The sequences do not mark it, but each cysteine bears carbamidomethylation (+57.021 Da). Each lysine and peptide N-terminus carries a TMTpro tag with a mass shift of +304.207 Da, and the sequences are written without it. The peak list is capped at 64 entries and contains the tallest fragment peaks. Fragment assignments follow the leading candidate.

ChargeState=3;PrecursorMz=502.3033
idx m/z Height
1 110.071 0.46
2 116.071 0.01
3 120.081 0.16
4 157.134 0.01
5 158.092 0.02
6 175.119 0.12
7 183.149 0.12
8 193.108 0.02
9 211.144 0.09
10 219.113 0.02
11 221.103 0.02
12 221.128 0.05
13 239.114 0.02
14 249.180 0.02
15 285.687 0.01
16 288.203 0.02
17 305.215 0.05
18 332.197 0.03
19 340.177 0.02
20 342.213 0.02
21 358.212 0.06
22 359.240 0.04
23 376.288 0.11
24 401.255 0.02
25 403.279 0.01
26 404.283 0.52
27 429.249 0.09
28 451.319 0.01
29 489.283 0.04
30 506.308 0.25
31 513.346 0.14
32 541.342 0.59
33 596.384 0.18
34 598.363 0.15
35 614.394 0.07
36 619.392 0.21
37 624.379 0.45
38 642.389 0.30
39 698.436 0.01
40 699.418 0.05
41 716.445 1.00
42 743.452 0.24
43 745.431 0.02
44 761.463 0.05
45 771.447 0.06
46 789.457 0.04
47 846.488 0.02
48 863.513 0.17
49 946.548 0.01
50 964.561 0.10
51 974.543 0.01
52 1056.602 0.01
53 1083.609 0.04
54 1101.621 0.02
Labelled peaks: 175.12 = y1 +R | 288.20 = y2 +I | 359.24 = y3 +A | 506.31 = y4 +F | 619.39 = y5 +L | 716.45 = y6 +P | 863.51 = y7 +F | 964.56 = y8 +T | 1101.62 = y9 +H | 404.28 = b1 +V | 541.34 = b2 +H | 642.39 = b3 +T | 789.46 = b4 +F | 158.09 = y1-NH3 | 342.21 = y3-NH3 | 489.28 = y4-NH3 | 699.42 = y6-NH3 | 846.49 = y7-NH3 | 946.55 = y8-H2O | 1083.61 = y9-H2O | 624.38 = b3-H2O | 771.45 = b4-H2O | 376.29 = a1 | 513.35 = a2 | 614.39 = a3 | 761.46 = a4 | 183.15 = PL-CO internal | 211.14 = PL internal | 219.11 = FA internal | 221.10 = HT-H2O internal | 239.11 = HT internal | 332.20 = LFA internal | 358.21 = FPL internal | 429.25 = PLFA internal | 110.07 = H immonium | 120.08 = F immonium | 305.22 = tag ion
Leading candidate: VHTFPLFAIR - very high
Modifications: only the fixed ones | Calculated monoisotopic mass: 1503.8887 Da | Matched intensity: 87% | Bonds covered: 9 of 9 | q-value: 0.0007 | Protein: E3 ubiquitin-protein ligase synoviolin (Syvn1, A6HZC0) | Residues: 252-261 | Neutral mass: 1503.888 Da

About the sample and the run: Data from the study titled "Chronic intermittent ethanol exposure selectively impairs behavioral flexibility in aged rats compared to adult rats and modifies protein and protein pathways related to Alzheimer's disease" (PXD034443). Biological source: Rattus norvegicus. Recorded for this sample: material: hippocampus; time: aged (70 weeks old at start); tmt mix: ethanol gavage and water gavage rats; fraction: 2. Digestion of the proteins employed trypsin. For these measurements the instrument was Q Exactive HF.